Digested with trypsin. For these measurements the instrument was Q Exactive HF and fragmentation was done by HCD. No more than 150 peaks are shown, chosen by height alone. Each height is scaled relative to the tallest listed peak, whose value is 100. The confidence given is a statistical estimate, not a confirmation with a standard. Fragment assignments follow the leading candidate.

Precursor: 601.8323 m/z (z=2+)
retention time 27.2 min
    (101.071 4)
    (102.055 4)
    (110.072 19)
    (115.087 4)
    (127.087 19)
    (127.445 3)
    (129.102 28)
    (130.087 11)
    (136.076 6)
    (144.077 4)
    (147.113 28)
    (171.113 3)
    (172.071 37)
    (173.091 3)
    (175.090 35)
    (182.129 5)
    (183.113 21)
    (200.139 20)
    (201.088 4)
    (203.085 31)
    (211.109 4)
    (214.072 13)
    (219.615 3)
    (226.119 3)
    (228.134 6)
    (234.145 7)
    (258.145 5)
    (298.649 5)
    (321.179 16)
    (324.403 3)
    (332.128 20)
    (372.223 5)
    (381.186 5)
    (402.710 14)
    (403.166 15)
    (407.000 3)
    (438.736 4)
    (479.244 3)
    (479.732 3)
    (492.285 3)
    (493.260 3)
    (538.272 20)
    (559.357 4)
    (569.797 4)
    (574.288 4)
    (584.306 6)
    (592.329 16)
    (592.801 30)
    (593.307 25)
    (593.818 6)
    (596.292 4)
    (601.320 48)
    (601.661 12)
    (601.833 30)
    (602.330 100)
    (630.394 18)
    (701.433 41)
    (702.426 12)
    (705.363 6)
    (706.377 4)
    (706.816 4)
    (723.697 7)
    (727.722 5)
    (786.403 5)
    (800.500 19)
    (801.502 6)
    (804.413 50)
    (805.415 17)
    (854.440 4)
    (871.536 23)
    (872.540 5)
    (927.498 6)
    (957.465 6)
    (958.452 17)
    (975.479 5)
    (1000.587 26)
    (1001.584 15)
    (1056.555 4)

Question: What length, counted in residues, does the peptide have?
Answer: It has 12 residues.

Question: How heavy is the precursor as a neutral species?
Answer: Take the m/z, subtract 1.00728, multiply what remains by 2, and you get 1201.650 Da.

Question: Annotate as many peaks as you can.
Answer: 147.113 (y1), 559.357 (y5), 630.394 (y6), 701.433 (y7), 800.500 (y8), 871.536 (y9), 1000.587 (y10), 203.085 (b2), 332.128 (b3), 403.166 (b4), 479.244 (b10²⁺), 1056.555 (b11), 129.102 (y1-H2O), 130.087 (y1-NH3), 492.285 (y10-NH3²⁺), 175.090 (a2), 601.833 (prec²⁺), 101.071 (imm. Q), 102.055 (imm. E), 801.502 (y8 M+1), 872.540 (y9 M+1), 1001.584 (y10 M+1)

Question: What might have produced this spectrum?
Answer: AMEAVAAQGKVK, probability 0.99

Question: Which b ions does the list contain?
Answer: b2, b3, b4, b10 and b11.

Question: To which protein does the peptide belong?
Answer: Phosphoglycerate mutase 1 (Pgam1, Q9DBJ1), residues 242 to 253.

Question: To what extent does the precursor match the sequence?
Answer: With a calculated m/z of 601.8317, the error comes to +1.0 ppm.

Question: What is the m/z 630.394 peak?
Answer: That's y6 at m/z 630.394, in other words the last 6 residues (AQGKVK), charge 1+.